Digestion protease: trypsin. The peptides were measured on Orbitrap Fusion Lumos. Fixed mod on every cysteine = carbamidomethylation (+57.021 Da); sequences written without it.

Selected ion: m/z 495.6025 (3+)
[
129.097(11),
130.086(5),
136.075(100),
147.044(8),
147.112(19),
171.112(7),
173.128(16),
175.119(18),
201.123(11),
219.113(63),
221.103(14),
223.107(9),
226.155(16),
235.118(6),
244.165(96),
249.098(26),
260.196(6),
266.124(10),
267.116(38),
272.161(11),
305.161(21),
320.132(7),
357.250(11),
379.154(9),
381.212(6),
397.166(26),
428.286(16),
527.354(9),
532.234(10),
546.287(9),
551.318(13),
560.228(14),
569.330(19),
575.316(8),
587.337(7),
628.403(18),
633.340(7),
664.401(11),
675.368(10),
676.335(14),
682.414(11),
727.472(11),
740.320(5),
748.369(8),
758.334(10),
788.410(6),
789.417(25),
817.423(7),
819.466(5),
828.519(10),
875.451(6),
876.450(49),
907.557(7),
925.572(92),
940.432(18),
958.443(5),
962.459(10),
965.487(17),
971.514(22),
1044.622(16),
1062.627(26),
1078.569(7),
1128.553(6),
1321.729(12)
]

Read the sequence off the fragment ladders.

Taking the precursor at m/z 495.6025 with its charge of 3+, we get a neutral mass of 1483.786 Da.

Starting from water plus a proton (19.018), the y series reads from the C-terminus:
y1 147.112: +128.094 = K
y2 244.165: +97.053 = P
y3 357.250: +113.085 = L/I
y4 428.286: +71.036 = A
y5 527.354: +99.068 = V
y6 628.403: +101.049 = T
y7 727.472: +99.069 = V
y8 828.519: +101.047 = T
y9 925.572: +97.053 = P
y10 1062.627: +137.055 = H
y12 1321.729: +259.102 = a gap that could be C(+57.02) + V, or M + Q
Intact peptide (MH+) less the final y ion: 163.06 = Y

Start at 1.007 (a proton) and follow the b series from the N-terminus:
b ion 560.228: +559.221 = an unresolved gap
b ion 758.334: +198.106 = a gap that could be P + T
b ion 958.443: +200.109 = a gap that could be L/I + S, or T + V
b ion 1128.553: +170.110 = a gap that could be A + V, or G + L/I
Subtract the last b ion from the whole peptide (MH+, less water): 338.23 = an unresolved gap

Result: Y[259.102 Da]HPTVTVALPK, incomplete where a mass is shown. L is written for L/I.

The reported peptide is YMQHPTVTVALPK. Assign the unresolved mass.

MQ weighs 259.099, for the gap of 259.102.
The peptide's calculated mass is 1483.786 Da.

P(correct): 99%
Annotation:
147.11 y1+
244.17 y2+
357.25 y3+
428.29 y4+
527.35 y5+
628.40 y6+
727.47 y7+
828.52 y8+
925.57 y9+
1062.63 y10+
1321.73 y12+
560.23 b4+
758.33 b6+
958.44 b8+
1128.55 b10+
130.09 y1-NH3+
226.16 y2-H2O+
907.56 y9-H2O+
1044.62 y10-H2O+
587.34 y11-NH3++
740.32 b6-H2O+
940.43 b8-H2O+
267.12 a2+
532.23 a4+
171.11 internal VA
173.13 internal TV-CO
201.12 internal TV
235.12 internal HP
266.12 internal QH
272.16 internal TVA
397.17 internal MQH
569.33 internal PTVTVA
136.08 Y immonium